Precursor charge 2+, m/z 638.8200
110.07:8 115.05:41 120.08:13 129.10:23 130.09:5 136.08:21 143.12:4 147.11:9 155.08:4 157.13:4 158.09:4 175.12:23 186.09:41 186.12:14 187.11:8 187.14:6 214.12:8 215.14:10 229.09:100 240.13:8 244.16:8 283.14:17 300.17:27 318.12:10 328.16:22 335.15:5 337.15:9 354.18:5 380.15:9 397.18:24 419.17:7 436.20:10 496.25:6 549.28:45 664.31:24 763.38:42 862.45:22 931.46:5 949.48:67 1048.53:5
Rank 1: [+43.0058]-ANVSVVDLTC[+57.0215]R
How sure: firm
Formula: C51H89N17O19S
Monoisotopic mass: 1275.6241 Da
Matched intensity: 74%
Protein: Glyceraldehyde-3-phosphate dehydrogenase (GAPDH, P04406)
Precursor neutral mass: 1275.625 Da
Ions assigned: 115.05: b1 | 158.09: y1-NH3 | 175.12: y1 | 186.12: NV-CO internal | 187.11: VS internal | 187.14: LT-CO internal | 214.12: NV internal | 215.14: LT internal | 229.09: b2 | 300.17: a3 | 318.12: y2-NH3 | 328.16: b3 | 335.15: y2 | 397.18: b4-H2O | 419.17: y3-NH3 | 436.20: y3 | 496.25: b5-H2O | 549.28: y4 | 664.31: y5 | 763.38: y6 | 862.45: y7 | 931.46: y8-H2O | 949.48: y8 | 1048.53: y9

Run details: Organism(s): Homo sapiens. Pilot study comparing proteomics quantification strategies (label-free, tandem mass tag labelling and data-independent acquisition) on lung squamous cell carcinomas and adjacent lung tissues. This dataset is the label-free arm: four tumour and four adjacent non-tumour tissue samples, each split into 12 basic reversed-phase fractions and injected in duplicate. Experimental condition: material: lung tissue; clinical group: lung squamous cell carcinoma tumor; method: label-free LC-MS/MS, Q Exactive, basic reversed-phase fractionation; fraction: bRPLC fraction 01. Method used for fragmentation: HCD.